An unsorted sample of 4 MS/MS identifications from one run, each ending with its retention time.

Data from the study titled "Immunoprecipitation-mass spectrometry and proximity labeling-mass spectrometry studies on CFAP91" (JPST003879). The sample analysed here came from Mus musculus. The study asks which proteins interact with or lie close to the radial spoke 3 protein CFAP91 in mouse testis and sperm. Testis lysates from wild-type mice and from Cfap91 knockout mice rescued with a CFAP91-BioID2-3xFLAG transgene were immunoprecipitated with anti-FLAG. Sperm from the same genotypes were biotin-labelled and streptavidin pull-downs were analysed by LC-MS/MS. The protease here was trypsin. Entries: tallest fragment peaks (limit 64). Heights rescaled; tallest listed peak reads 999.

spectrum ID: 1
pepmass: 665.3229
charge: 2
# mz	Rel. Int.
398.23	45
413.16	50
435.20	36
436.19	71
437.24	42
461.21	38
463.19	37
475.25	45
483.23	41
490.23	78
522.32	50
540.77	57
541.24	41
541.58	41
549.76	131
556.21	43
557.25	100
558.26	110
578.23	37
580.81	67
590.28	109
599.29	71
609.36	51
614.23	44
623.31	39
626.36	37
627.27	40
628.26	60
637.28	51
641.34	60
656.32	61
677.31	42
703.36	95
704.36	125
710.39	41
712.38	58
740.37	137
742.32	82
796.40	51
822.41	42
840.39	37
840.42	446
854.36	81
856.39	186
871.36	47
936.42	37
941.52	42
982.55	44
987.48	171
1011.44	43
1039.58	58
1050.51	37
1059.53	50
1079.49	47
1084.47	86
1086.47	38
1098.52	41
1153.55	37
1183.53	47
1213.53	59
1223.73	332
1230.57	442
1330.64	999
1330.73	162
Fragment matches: 475.25: y_4, 490.23: b_4, 549.76: y_9-NH3^2+, 590.28: y_5, 656.32: prec-H2O^2+, 703.36: y_6, 712.38: a_6, 740.37: b_6, 822.41: y_7-H2O, 840.42: y_7, 987.48: y_8, 1084.47: b_9, 1098.52: y_9-NH3, 1183.53: b_10, 1230.57: y_10
Top candidate: VDQFHLDDNVK (99%)
RT (min): 7.6

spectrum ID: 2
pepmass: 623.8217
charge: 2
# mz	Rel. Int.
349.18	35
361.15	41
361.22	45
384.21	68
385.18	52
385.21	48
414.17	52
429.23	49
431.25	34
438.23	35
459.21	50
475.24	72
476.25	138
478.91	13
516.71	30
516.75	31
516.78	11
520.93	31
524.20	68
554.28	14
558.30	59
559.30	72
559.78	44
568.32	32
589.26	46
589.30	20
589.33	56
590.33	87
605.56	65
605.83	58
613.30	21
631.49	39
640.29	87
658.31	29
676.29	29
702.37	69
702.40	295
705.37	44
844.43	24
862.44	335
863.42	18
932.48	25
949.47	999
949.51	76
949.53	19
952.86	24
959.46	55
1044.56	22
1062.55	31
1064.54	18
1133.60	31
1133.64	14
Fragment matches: 361.22: y_3, 385.21: b_4, 429.23: internal-LLDS, 475.24: y_8^2+, 476.25: y_4, 558.30: y_10-H2O^2+, 589.33: y_5, 658.31: b_6, 702.40: y_6, 844.43: y_7-H2O, 862.44: y_7, 949.47: y_8, 1044.56: y_9-H2O, 1062.55: y_9, 1133.60: y_10
Top candidate: [+42.0106]-AALSC[+57.0215]LLDSVR (99%)
RT (min): 19.5

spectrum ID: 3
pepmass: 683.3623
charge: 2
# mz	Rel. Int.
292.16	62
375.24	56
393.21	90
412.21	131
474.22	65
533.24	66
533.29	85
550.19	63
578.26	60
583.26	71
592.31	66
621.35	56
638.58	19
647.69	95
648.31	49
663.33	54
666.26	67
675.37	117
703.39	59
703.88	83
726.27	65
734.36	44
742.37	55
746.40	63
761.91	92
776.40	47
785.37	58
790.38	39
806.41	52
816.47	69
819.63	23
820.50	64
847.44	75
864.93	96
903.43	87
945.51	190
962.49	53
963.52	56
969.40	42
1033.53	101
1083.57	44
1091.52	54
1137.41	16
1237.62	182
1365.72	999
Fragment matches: 393.21: a_3, 663.33: b_5, 703.39: y_5, 816.47: y_6, 945.51: y_7, 962.49: b_7, 1033.53: b_8, 1237.62: y_9, 1365.72: prec
Top candidate: KYEELLWAWK (99%)
RT (min): 13.7

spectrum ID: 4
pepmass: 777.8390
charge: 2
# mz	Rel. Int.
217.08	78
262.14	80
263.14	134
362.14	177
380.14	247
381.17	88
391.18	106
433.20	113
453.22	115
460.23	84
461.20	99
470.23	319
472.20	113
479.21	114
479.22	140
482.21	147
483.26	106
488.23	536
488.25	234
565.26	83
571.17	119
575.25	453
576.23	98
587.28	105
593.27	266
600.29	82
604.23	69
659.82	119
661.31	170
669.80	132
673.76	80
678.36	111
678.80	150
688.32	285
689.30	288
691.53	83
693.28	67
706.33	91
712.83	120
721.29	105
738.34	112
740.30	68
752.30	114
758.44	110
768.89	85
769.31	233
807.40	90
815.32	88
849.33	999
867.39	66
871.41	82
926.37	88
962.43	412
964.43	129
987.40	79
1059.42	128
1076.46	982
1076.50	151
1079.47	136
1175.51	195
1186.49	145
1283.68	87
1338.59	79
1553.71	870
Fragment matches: 217.08: b_2, 262.14: y_2, 263.14: internal-YV, 362.14: b_3-H2O, 380.14: b_3, 391.18: y_3, 461.20: b_4-H2O, 470.23: y_4-H2O, 479.21: b_4, 488.23: y_4, 575.25: b_5-H2O, 576.23: b_5-NH3, 669.80: y_11^2+, 688.32: b_6-H2O, 689.30: y_6, 706.33: b_6, 769.31: prec-NH3^2+, 849.33: y_7, 962.43: y_8, 1059.42: y_9-NH3, 1076.46: y_9, 1175.51: y_10, 1338.59: y_11
Top candidate: ESYVNLC[+57.0215]SNPEDK (99%)
RT (min): 7.7